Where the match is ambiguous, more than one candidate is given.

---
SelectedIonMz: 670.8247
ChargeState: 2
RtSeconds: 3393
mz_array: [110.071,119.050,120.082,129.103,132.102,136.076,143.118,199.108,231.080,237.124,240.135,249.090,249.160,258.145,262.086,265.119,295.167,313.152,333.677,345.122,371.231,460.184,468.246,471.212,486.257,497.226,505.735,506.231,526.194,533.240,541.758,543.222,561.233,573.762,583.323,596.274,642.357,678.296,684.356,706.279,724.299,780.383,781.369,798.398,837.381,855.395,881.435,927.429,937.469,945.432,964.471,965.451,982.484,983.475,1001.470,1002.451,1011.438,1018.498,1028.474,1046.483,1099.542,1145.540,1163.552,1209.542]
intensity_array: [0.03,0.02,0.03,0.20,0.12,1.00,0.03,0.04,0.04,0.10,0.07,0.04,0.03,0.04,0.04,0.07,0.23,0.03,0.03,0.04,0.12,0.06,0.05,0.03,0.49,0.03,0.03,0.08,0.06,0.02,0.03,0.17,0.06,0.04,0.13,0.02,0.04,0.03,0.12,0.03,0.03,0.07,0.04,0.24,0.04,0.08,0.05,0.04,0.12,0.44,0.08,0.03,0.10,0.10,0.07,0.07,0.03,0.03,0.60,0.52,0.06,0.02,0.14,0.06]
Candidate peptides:
1) KELDPTNM(+15.99)TYI: 0.99
Molecular formula: C58H93N13O21S
Theoretical neutral mass: 1339.6330 Da
Error: +1.4 ppm
Intensity explained: 74%
Backbone bonds with an ion: 8 of 10
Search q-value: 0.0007
Source protein: Stress-induced-phosphoprotein 1 (STIP1, P31948)
Protein positions: 252-262
Fragment annotation:
132.102 → y1
295.167 → y2
855.395 → y7
258.145 → b2
371.231 → b3
486.257 → b4
684.356 → b6
798.398 → b7
945.432 → b8
1046.483 → b9
1209.542 → b10
837.381 → y7-H2O
240.135 → b2-H2O
468.246 → b4-H2O
333.677 → b6-H2O++
780.383 → b7-H2O
781.369 → b7-NH3
881.435 → b8-CH4SO
927.429 → b8-H2O
982.484 → b9-CH4SO
1028.474 → b9-H2O
596.274 → b10-H2O++
199.108 → int. PT
231.080 → int. M(+15.99)T-H2O
237.124 → int. TY-CO
249.090 → int. M(+15.99)T
262.086 → int. NM(+15.99)
265.119 → int. TY
313.152 → int. PTN
460.184 → int. PTNM(+15.99)
526.194 → int. NM(+15.99)TY
561.233 → int. PTNM(+15.99)T
724.299 → int. PTNM(+15.99)TY
136.076 → Y immonium

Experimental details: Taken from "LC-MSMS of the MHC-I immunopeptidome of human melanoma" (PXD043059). The sample was sourced from Homo sapiens. The sample: extract: MHC class I immunoprecipitated peptides. Keep in mind that nobody digested this sample with a protease before measuring it. Acquired on orbitrap.